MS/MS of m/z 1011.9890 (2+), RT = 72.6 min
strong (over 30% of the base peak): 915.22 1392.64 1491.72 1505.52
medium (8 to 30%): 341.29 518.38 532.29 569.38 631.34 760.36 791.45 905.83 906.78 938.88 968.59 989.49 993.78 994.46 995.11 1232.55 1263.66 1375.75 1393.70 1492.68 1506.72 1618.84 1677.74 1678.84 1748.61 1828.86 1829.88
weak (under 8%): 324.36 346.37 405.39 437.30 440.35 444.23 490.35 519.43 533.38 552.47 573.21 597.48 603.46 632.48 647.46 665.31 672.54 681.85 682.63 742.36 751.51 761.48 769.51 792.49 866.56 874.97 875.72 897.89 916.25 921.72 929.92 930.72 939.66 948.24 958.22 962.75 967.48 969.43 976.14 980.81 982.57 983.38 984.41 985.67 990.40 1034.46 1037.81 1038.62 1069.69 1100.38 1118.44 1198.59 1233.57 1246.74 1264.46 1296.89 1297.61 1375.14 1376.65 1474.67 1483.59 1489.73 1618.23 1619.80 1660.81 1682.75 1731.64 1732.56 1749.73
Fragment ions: [(532.29, "y4"), (760.36, "y6"), (989.49, "y8"), (1118.44, "y9"), (1232.55, "y10"), (1505.52, "y12"), (1618.84, "y13"), (1828.86, "y15"), (915.22, "y15^2+"), (518.38, "b5"), (791.45, "b7"), (1034.46, "b9"), (1263.66, "b11"), (1491.72, "b13"), (1677.74, "b14"), (938.88, "b16^2+"), (742.36, "y6-18"), (1474.67, "b13-17"), (1660.81, "b14-17"), (490.35, "a5"), (603.46, "a6"), (631.34, "y5 or b6"), (1392.64, "y11 or b12"), (519.43, "b5 isotope"), (533.38, "y4 isotope"), (761.48, "y6 isotope"), (792.49, "b7 isotope"), (990.40, "y8 isotope"), (1233.57, "y10 isotope"), (1264.46, "b11 isotope"), (1492.68, "b13 isotope"), (1619.80, "y13 isotope"), (1678.84, "b14 isotope"), (1829.88, "y15 isotope")]
Leading candidate: GHPIIIC[+57.0215]NENDEVWAQK 0.99
Elemental formula: C88H135N25O28S | Calculated monoisotopic mass: 2021.9629 Da | Error: +0.3 ppm | Bond coverage: 10 of 16 | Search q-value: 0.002 | Source protein: Glutamine--fructose-6-phosphate aminotransferase [isomerizing] (GFA1, P14742) | Order not fixed by the main ion series: G1-H2, P3-I4, I6-C7, N10-D11, E12-V13, A15-Q16

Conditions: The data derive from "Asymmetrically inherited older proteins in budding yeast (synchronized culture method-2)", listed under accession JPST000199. Sample species: Saccharomyces cerevisiae. Conditions of this sample: run type: fraction series; material: daughter cells; time: one synchronized cell cycle from virgin G1 cells; fraction: 6. Cleaved with trypsin. Acquired on LTQ Orbitrap. Expect fragment mass errors of up to 0.5 m/z.